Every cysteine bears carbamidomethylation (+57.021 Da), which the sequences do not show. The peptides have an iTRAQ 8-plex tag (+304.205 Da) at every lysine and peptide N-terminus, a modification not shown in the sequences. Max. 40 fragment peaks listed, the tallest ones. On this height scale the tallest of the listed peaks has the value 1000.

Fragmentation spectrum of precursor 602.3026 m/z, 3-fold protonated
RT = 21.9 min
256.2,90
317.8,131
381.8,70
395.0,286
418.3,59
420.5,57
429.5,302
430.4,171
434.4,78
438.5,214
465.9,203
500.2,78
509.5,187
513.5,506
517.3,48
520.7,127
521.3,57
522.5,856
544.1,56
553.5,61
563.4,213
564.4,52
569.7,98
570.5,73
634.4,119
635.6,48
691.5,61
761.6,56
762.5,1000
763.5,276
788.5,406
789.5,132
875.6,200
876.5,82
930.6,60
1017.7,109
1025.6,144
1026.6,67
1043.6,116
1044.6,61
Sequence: EEAQPASPSSVQDR [99%]
Theoretical neutral mass: 1803.8906 Da
Cleavages seen: 9 of 13
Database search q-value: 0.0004
Source protein: MIA SH3 domain ER export factor 3 (Mia3, A0ABK0LMS4)
Observed mass: 1803.886 Da
Residues the ladder does not order: P5-A6, Q12-R14
Fragment annotation:
mz,ion
317.8,b3++
381.8,b4++
395.0,y7++
418.3,y3
429.5,y8-H2O++
434.4,b1
438.5,y8++
509.5,b7++
513.5,y10-H2O++
517.3,y4
522.5,y10++
563.4,b2
564.4,b2 M+1
634.4,b3
635.6,b3 M+1
691.5,y6
762.5,b4
763.5,b4 M+1
788.5,y7
789.5,y7 M+1
875.6,y8
876.5,y8 M+1
930.6,b6
1017.7,b7
1025.6,y10-H2O
1043.6,y10
1044.6,y10 M+1

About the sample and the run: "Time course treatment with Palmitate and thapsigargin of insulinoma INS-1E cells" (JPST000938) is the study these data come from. The biological source of the sample is Rattus rattus. Sample details: material: INS-1E insulinoma cells; strain: INS-1E. The protease used was trypsin. How were the spectra acquired? On LTQ Orbitrap Velos, using CID. Fragment tolerance: 0.5 m/z.